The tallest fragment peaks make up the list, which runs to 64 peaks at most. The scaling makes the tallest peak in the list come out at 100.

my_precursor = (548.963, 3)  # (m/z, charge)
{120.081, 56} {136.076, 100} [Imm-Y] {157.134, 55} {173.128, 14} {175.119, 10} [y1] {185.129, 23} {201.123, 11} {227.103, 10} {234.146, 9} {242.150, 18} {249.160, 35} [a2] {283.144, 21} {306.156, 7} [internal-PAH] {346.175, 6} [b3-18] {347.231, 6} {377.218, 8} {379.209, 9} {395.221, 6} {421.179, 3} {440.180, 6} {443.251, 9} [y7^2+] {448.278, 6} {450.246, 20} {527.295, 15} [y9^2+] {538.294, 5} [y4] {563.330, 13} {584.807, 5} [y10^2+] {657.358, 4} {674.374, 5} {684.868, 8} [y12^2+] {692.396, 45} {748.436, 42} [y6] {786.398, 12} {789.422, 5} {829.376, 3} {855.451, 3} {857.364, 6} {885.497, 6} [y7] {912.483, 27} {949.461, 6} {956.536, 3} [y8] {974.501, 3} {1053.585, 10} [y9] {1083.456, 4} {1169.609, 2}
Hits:
1. LYSLDPAHPLLYSR (high)
Elemental formula: C77H117N19O21; Monoisotopic mass: 1643.8671 Da; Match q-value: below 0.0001; Taxon: Mus musculus; Neutral mass: 1643.867 Da

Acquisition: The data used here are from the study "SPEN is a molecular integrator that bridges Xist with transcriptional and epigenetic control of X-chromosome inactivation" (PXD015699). The sample analysed here came from Mus musculus. Sample details: material: nuclear extract; extract: GFP-trap immunoprecipitate. The proteins were cleaved with trypsin. Run on Q Exactive HF-X, fragmented with HCD.